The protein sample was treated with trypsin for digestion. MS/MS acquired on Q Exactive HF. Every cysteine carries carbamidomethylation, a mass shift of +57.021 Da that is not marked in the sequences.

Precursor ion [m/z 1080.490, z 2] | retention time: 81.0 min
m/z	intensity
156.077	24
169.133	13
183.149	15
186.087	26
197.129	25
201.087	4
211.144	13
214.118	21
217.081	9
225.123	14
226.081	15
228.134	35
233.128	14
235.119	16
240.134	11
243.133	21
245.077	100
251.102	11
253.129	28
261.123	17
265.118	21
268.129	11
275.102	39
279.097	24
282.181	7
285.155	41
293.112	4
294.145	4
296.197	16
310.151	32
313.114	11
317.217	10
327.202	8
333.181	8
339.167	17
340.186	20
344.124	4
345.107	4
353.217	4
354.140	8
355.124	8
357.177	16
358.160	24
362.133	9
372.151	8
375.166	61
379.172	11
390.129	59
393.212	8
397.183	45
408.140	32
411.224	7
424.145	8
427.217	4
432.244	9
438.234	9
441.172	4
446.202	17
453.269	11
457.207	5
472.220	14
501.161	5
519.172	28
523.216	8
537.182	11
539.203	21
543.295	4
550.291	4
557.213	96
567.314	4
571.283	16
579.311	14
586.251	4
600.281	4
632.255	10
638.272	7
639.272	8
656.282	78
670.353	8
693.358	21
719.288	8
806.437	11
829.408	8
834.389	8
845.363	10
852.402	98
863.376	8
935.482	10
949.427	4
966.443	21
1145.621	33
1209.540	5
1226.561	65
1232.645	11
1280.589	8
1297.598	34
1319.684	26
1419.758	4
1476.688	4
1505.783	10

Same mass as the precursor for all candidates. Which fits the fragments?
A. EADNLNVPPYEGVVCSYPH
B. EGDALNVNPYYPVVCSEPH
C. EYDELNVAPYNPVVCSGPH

Candidate C.

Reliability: secure, 99%
Fragment annotation:
* 245.077 = int(DE)
* 852.402 = y8
* 557.213 = y5
* 656.282 = y6
* 1226.561 = y11
* 375.166 = int(PYN)
* 390.129 = b3-H2O
* 397.183 = y4
* 285.155 = int(NVA)
* 275.102 = b2-H2O
* 228.134 = int(LN)
* 1297.598 = y12
* 408.140 = b3
* 310.151 = y3
* 253.129 = y2
* 519.172 = b4-H2O
* 197.129 = int(PV)
* 279.097 = int(YD)
* 156.077 = y1
* 358.160 = int(DEL)
* 265.118 = a2
* 966.443 = y9
* 539.203 = y5-H2O
* 243.133 = int(EL)
* 214.118 = int(NV)
* 261.123 = int(PY)
* 446.202 = int(APYN)
* 339.167 = int(ELN-H2O)
* 296.197 = int(PVV)
* 571.283 = int(PYNPV)
* 235.119 = y2-H2O
* 357.177 = int(ELN)
* 472.220 = int(PYNP)
* 225.123 = int(EL-H2O)
* 233.128 = int(PY-CO)
* 169.133 = int(PV-CO)
* 251.102 = int(YD-CO)
* 379.172 = y4-H2O
* 537.182 = b4
* 632.255 = b5-H2O
* 845.363 = b7-H2O
* 217.081 = int(DE-CO)
* 670.353 = int(PYNPVV)
* 327.202 = int(LNV)
* 834.389 = y8-H2O
* 863.376 = b7
* 638.272 = y6-H2O
* 1209.540 = y11-NH3
* 293.112 = b2
* 949.427 = y9-NH3
* 600.281 = int(PVVCSG)